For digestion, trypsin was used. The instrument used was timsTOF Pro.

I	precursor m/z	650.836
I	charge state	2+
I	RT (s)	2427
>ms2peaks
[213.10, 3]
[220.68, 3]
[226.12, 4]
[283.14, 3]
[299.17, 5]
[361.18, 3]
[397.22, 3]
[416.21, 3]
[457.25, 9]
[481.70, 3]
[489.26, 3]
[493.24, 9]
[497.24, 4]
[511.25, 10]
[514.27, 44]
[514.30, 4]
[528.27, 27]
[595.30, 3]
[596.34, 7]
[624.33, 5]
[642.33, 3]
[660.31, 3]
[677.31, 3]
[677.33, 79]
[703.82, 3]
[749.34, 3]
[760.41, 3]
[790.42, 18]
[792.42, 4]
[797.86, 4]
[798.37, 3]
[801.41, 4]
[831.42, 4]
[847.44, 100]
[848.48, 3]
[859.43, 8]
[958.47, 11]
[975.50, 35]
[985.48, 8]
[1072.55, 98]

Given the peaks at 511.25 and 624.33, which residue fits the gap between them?
The distance between the peaks is 113.08, which fits the residue mass of leucine or isoleucine (L/I), 113.08.

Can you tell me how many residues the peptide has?
The peptide has 12 residues.

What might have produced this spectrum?
LDPQGLYGPANR, high

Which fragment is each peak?
ion	m/z
internal PQ	226.12
internal PQG	283.14
y_4	457.25
b_5-H2O	493.24
y_5-NH3	497.24
b_5	511.25
y_5	514.27
y_10-NH3^2	528.27
a_6	596.34
b_6	624.33
y_6-NH3	660.31
y_6	677.33
y_7	790.42
y_8	847.44
y_9-NH3	958.47
y_9	975.50
y_10	1072.55